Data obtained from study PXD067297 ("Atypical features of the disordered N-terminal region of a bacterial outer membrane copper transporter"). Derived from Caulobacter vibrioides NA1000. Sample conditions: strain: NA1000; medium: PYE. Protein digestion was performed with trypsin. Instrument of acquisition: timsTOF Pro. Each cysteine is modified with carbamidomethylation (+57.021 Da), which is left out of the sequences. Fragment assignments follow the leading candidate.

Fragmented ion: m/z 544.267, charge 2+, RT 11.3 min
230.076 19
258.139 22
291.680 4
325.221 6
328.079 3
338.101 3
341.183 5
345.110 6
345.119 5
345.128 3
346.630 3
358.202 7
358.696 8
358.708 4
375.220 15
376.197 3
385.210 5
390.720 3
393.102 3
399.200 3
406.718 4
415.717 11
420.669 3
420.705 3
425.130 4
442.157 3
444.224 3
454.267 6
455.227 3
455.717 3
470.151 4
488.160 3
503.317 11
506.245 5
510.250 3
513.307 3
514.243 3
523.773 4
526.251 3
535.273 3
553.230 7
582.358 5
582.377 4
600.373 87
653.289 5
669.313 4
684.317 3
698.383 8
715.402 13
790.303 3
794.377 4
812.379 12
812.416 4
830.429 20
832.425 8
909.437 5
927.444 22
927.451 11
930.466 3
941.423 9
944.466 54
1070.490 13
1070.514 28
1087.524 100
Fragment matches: 1087.524 = p+, 600.373 = y5+, 944.466 = y8+, 927.444 = y8-NH3+, 830.429 = y7+, 230.076 = ND internal, 375.220 = y3+, 715.402 = y6+, 812.379 = b7+, 503.317 = y4+, 415.717 = y7++, 941.423 = b8+, 698.383 = y6-NH3+, 358.202 = y6++, 325.221 = PKV internal, 454.267 = PKVE internal, 582.358 = y5-H2O+, 341.183 = DPK internal, 470.151 = b4-H2O+, 794.377 = b7-H2O+, 291.680 = y5-H2O++, 406.718 = y7-H2O++, 812.416 = y7-H2O+, 442.157 = NDDP internal, 488.160 = b4+
Potential peptides:
- [+42.0106]-TNDDPKVEK, probability 0.99
Molecular formula: C45H74N12O19 | Calculated monoisotopic mass: 1086.5193 Da | Explained intensity: 67% | Cleavages seen: 8 of 8 | Precursor neutral mass: 1086.519 Da | Order not shown by the fragments: none